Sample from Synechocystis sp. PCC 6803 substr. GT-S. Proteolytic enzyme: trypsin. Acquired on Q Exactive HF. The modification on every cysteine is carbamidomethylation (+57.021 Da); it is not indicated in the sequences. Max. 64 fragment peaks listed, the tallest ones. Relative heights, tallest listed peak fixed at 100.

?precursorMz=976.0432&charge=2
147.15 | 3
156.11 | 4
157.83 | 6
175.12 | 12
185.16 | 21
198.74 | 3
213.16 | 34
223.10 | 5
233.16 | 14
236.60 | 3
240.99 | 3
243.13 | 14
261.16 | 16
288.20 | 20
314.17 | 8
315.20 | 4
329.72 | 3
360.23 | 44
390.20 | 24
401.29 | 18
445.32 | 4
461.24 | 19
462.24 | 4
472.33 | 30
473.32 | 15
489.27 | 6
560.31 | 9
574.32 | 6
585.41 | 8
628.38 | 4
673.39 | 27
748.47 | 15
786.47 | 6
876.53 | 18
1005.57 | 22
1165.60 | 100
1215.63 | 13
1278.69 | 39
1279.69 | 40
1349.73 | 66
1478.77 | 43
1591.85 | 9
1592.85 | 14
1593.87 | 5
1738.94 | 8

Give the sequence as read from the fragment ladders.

The precursor at m/z 976.0432, charge 2+, has a neutral mass of 1950.072 Da.

y-ion series, C-terminus onward, starting at 19.018 (water plus a proton):
y1 175.12: +156.10 = R
y2 288.20: +113.08 = L/I
y3 401.29: +113.09 = L/I
y4 472.33: +71.04 = A
y5 585.41: +113.08 = L/I
y6 748.47: +163.06 = Y
y7 876.53: +128.06 = Q
y8 1005.57: +129.04 = E
y9 1165.60: +160.03 = C(+57.02)
y10 1278.69: +113.09 = L/I
y11 1349.73: +71.04 = A
y12 1478.77: +129.04 = E
y13 1591.85: +113.08 = L/I
y14 1738.94: +147.09 = F
Gap from the last y ion to MH+: 212.14 = possibly L/I + V

The b-ion series, read from the N-terminus, with a start of 1.007 (one proton):
b2 213.16: +212.15 = possibly L/I + V
b3 360.23: +147.07 = F
b4 473.32: +113.09 = L/I
b6 673.39: +200.07 = possibly A + E
b7 786.47: +113.08 = L/I

Partial sequence: (212.15 Da)FLEALCEQYLALLR. L stands for leucine or isoleucine, which have the same mass.

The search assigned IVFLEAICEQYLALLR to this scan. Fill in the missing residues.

Gap 212.15 -> IV (212.152)
Whole peptide: calculated 1950.065 Da, measured 1950.072.

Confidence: firm, 99%
Interpreted peaks: 175.12 y1+ +R; 288.20 y2+ +L; 401.29 y3+ +L; 472.33 y4+ +A; 585.41 y5+ +L; 748.47 y6+ +Y; 876.53 y7+ +Q; 1005.57 y8+ +E; 1165.60 y9+ +C; 1278.69 y10+ +I; 1349.73 y11+ +A; 1478.77 y12+ +E; 1591.85 y13+ +L; 1738.94 y14+ +F; 213.16 b2+ +IV; 360.23 b3+ +F; 473.32 b4+ +L; 673.39 b6+ +EA; 786.47 b7+ +I; 185.16 a2+; 445.32 a4+; 233.16 internal FL-CO; 243.13 internal LE; 261.16 internal FL; 314.17 internal LEA; 390.20 internal FLE; 461.24 internal FLEA; 489.27 internal VFLE; 1279.69 y10+ iso1; 1592.85 y13+ iso1